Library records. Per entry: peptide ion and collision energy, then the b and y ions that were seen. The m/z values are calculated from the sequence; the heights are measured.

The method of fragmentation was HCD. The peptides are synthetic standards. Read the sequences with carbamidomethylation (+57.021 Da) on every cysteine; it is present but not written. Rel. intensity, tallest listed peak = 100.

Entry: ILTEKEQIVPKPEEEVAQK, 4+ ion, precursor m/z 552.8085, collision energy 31
147.11 = 37 y1
227.18 = 27 b2
275.17 = 7 y2
346.21 = 10 y3
421.73 = 3 b7^2+
445.28 = 6 y4
465.23 = 31 y8^2+
529.28 = 6 y9^2+
574.32 = 5 y5
577.81 = 35 y10^2+
584.66 = 23 y15^3+
621.68 = 4 b16^3+
627.34 = 13 y11^2+
627.67 = 6 y16^3+
661.35 = 100 y17^3+
683.88 = 4 y12^2+
699.05 = 41 y18^3+
703.36 = 6 y6
747.91 = 8 y13^2+
812.43 = 12 y14^2+
832.40 = 4 y7
842.46 = 8 b7
876.48 = 10 y15^2+
929.46 = 38 y8
941.00 = 3 y16^2+
991.53 = 2 y17^2+
1154.61 = 16 y10

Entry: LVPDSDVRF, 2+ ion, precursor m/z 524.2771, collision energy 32
166.09 = 8 y1
213.16 = 11 b2
322.19 = 3 y2
418.20 = 100 y7^2+
421.26 = 43 y3
536.28 = 3 y4
623.31 = 42 y5
738.34 = 55 y6
835.39 = 82 y7

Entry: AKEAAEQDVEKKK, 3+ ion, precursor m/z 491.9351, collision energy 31
147.11 = 29 y1
200.14 = 28 b2
202.15 = 3 y3^2+
275.21 = 9 y2
300.65 = 3 b6^2+
316.21 = 11 y5^2+
329.18 = 12 b3
373.72 = 4 y6^2+
400.22 = 4 b4
403.30 = 9 y3
422.20 = 6 b8^2+
437.75 = 3 y7^2+
471.26 = 9 b5
502.27 = 6 y8^2+
532.35 = 17 y4
537.79 = 20 y9^2+
573.31 = 43 y10^2+
600.30 = 9 b6
631.41 = 14 y5
637.83 = 100 y11^2+
746.44 = 16 y6
843.38 = 8 b8
874.50 = 7 y7
1003.54 = 4 y8
1071.50 = 2 b10
1074.58 = 4 y9

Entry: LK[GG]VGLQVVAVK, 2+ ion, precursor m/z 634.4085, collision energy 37
147.11 = 77 y1
246.18 = 30 y2
317.22 = 48 y3
356.23 = 20 b2
416.29 = 40 y4
426.77 = 7 b7^2+
455.30 = 24 b3
512.32 = 12 b4
515.36 = 21 y5
577.87 = 11 y10^2+
625.40 = 16 b5
643.41 = 18 y6
753.46 = 24 b6
756.50 = 13 y7
813.52 = 94 y8
852.53 = 26 b7
912.59 = 100 y9

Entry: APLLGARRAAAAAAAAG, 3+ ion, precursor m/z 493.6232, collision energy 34
147.08 = 21 y2
169.10 = 2 b2
218.11 = 1 y3
282.18 = 2 b3
524.82 = 2 b11^2+
560.34 = 9 b12^2+
595.86 = 42 b13^2+
631.38 = 100 b14^2+
655.89 = 4 y15^2+
666.90 = 74 b15^2+
702.42 = 3 b16^2+
704.41 = 2 y16^2+

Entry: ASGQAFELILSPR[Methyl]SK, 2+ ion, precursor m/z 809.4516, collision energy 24
344.16 = 13 b4
415.19 = 20 b5
501.31 = 55 y4
562.26 = 13 b6
588.35 = 100 y5
602.36 = 5 y10^2+
637.88 = 18 y11^2+
691.30 = 16 b7
701.43 = 66 y6
701.91 = 6 y12^2+
730.42 = 51 y13^2+
773.93 = 7 y14^2+
804.39 = 31 b8
814.51 = 53 y7
917.47 = 40 b9
927.60 = 34 y8
1030.56 = 26 b10
1056.64 = 39 y9
1203.71 = 44 y10
1274.75 = 28 y11

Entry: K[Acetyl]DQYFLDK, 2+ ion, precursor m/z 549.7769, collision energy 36
147.11 = 62 y1
262.14 = 100 y2
286.14 = 49 b2
375.22 = 57 y3
414.20 = 45 b3
522.29 = 45 y4
577.26 = 17 b4
685.36 = 26 y5
813.41 = 15 y6
928.44 = 35 y7

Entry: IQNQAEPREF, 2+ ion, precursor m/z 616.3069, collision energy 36
242.15 = 21 b2
356.19 = 7 b3
548.28 = 99 y4
677.33 = 14 y5
748.36 = 33 y6
876.42 = 23 y7
990.46 = 100 y8
1118.52 = 15 y9